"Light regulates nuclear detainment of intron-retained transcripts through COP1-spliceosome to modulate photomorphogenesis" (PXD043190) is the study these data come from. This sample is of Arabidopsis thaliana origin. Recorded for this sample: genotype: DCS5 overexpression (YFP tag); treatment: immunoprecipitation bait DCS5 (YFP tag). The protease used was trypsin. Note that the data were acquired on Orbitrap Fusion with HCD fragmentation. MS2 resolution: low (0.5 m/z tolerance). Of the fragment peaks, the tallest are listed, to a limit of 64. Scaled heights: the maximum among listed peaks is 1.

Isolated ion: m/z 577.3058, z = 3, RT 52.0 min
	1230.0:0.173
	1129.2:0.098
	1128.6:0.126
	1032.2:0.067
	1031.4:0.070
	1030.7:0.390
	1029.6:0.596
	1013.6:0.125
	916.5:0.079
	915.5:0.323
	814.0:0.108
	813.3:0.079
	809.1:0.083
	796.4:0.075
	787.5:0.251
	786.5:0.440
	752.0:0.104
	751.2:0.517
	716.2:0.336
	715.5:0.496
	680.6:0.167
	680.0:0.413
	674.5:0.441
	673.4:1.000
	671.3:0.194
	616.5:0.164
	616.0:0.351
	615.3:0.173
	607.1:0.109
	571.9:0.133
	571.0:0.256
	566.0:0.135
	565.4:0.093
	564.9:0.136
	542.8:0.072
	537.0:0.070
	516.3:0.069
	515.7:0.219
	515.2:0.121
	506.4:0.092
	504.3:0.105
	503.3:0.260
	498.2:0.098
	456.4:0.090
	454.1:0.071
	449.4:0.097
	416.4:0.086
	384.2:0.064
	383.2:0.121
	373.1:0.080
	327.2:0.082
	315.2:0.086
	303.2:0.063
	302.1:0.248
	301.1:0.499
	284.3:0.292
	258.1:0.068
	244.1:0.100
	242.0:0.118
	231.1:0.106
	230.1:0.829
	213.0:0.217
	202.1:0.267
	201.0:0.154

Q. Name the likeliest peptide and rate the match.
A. NDAAETVNEIGLSIKR
Confidence: 99%

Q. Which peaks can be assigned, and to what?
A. 303.2 = y2; 416.4 = y3; 503.3 = y4; 616.5 = y5; 673.4 = y6; 786.5 = y7; 915.5 = y8; 1029.6 = y9; 515.7 = y9++; 1128.6 = y10; 564.9 = y10++; 615.3 = y11++; 680.0 = y12++; 715.5 = y13++; 751.2 = y14++; 230.1 = b2; 301.1 = b3; 449.4 = y8-H2O++; 506.4 = y9-H2O++; 213.0 = b2-NH3; 202.1 = a2; 504.3 = y4 iso1; 674.5 = y6 iso1; 787.5 = y7 iso1; 916.5 = y8 iso1; 1030.7 = y9 iso1